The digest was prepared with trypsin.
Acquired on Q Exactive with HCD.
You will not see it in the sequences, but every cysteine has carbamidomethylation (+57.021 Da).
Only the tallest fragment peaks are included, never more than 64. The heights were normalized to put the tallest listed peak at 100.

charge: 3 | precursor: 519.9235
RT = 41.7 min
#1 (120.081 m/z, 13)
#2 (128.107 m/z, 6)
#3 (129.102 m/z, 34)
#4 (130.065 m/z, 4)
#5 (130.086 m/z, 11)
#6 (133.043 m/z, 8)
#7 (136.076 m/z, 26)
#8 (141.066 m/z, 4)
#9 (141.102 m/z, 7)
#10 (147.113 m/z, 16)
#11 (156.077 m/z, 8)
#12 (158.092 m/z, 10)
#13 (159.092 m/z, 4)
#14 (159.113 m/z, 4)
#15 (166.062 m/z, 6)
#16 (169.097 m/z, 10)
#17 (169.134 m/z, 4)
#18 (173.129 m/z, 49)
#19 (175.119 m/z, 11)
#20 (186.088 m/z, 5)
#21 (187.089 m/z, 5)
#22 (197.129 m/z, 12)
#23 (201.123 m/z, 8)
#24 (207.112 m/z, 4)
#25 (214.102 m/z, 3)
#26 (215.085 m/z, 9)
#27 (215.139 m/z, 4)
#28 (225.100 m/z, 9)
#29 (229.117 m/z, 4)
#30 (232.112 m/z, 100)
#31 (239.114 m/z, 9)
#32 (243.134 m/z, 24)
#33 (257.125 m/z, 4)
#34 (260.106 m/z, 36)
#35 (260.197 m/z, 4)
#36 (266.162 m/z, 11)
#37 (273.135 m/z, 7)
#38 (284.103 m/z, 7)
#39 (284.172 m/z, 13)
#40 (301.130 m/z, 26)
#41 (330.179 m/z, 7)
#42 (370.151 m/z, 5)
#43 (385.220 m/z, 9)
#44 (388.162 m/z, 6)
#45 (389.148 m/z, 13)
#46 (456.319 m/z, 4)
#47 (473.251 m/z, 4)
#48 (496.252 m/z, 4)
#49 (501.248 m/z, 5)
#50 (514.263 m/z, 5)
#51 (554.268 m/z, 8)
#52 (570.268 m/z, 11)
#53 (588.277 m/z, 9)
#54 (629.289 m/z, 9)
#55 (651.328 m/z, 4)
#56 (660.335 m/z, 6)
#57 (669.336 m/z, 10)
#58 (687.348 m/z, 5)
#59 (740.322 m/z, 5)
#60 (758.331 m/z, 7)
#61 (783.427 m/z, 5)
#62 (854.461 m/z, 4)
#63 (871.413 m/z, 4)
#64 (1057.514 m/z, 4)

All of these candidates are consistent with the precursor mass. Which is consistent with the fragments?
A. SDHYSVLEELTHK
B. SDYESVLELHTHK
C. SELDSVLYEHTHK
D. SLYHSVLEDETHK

Answer: D
Match counts for b and y ions: 3 for A, 3 for B, 4 for C and 12 for D.

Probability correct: 0.99
Ions assigned: 129.102 (y1-H2O) | 130.086 (y1-NH3) | 136.076 (immonium Y) | 147.113 (y1) | 173.129 (a2) | 201.123 (b2) | 266.162 (y2-H2O) | 284.172 (y2) | 370.151 (YHS-H2O internal) | 385.220 (y3) | 388.162 (YHS internal) | 473.251 (a4) | 496.252 (y4-H2O) | 501.248 (b4) | 514.263 (y4) | 570.268 (b5-H2O) | 588.277 (b5) | 629.289 (y5) | 669.336 (b6-H2O) | 687.348 (b6) | 740.322 (y6-H2O) | 758.331 (y6) | 871.413 (y7) | 1057.514 (y9)